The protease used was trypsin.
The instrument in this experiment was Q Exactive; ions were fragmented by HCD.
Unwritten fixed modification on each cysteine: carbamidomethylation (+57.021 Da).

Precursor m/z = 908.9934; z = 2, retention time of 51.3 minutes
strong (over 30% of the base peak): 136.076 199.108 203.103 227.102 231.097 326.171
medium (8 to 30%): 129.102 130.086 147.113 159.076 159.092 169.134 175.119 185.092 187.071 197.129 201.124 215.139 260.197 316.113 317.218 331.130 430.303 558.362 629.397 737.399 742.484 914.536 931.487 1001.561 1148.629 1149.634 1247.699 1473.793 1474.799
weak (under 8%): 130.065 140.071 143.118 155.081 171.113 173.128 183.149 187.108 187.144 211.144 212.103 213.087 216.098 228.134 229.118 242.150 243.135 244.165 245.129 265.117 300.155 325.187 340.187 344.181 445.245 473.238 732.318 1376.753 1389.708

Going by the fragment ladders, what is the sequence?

The precursor sits at m/z 908.9934 with charge 2+, so the neutral mass is 1815.972 Da.

Stepping through the y ions from the C-terminus, beginning from water plus a proton (19.018):
y1 147.113: +128.095 = K
y2 260.197: +113.084 = L/I
y3 317.218: +57.021 = G
y4 430.303: +113.085 = L/I
y ion 558.362: +128.059 = maybe Q, or A + G; order not shown
y ion 629.397: +71.035 = A
y ion 742.484: +113.087 = L/I
y ion 914.536: +172.052 = maybe D + G; order not shown
y ion 1001.561: +87.025 = S
y ion 1148.629: +147.068 = F
y ion 1247.699: +99.070 = V
y ion 1376.753: +129.054 = E
y ion 1473.793: +97.040 = P
Gap between the last y ion and the whole peptide (MH+): 343.19 = unidentified residues

The b series goes from the N-terminus, and its starting value is a proton (1.007):
b2 231.097: +230.090 = maybe E + T, or M + V; order not shown
b3 344.181: +113.084 = L/I

Result: [230.090]LPEVFS[172.052]LA[128.059]LGLK, incomplete where a mass is shown. I and L are not distinguished.

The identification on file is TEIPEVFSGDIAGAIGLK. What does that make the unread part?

- TE: calculated 230.090, observed 230.090
- GD: calculated 172.048, observed 172.052
- GA: calculated 128.059, observed 128.059
Calculated mass 1815.962 Da; observed 1815.972 Da.

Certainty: 99%
Assignments:
* 129.102 = y1-H2O
* 130.086 = y1-NH3
* 143.118 = int IG-CO
* 147.113 = y1
* 171.113 = int IG
* 183.149 = int IP-CO
* 199.108 = int PE-CO
* 201.124 = int EV-CO
* 203.103 = a2
* 211.144 = int IP
* 213.087 = b2-H2O
* 215.139 = int EI-CO
* 227.102 = int PE
* 229.118 = int EV
* 231.097 = b2
* 242.150 = int IAG
* 243.135 = int EI
* 260.197 = y2
* 300.155 = int DIA
* 317.218 = y3
* 326.171 = b3-H2O
* 340.187 = int EIP
* 344.181 = b3
* 430.303 = y4
* 473.238 = int PEVF
* 558.362 = y6
* 629.397 = y7
* 737.399 = y15++
* 742.484 = y8
* 914.536 = y10
* 1001.561 = y11
* 1148.629 = y12
* 1149.634 = y12 isotope
* 1247.699 = y13
* 1376.753 = y14
* 1473.793 = y15
* 1474.799 = y15 isotope